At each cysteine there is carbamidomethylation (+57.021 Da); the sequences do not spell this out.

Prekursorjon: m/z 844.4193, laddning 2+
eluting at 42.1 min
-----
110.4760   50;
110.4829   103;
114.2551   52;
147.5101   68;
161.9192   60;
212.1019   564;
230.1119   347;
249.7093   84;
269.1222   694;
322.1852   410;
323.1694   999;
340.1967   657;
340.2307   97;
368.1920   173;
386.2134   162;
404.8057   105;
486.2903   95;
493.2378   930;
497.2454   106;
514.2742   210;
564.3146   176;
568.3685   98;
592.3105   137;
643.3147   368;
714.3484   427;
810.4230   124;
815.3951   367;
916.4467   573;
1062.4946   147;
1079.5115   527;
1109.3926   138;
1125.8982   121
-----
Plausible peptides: {"QLPNGVYTTAEQRPN": 0.99}
Modifications: none; Formula: C72H114N22O25; Calculated mass: 1686.8325 Da; Matched intensity: 63%; Source protein: Coiled-coil domain-containing protein 146 (CCDC146, Q8IYE0); Protein positions: 897-911; Protein's organism: Homo sapiens; Observed mass: 1686.824 Da; Order taken from the database: Q1-V6, P14-N15
Labelled peaks: b5-NH3 493.2378 | internal PNG 269.1222 | y8 916.4467 | y2-H2O 212.1019 | y9 1079.5115 | y6 714.3484 | y5 643.3147 | y7 815.3951 | y2 230.1119 | y4 514.2742 | internal PNGV 368.1920 | y3 386.2134 | y9-NH3 1062.4946 | b6-NH3 592.3105 | y4-NH3 497.2454

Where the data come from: This sample is of Homo sapiens origin. These are HCD spectra.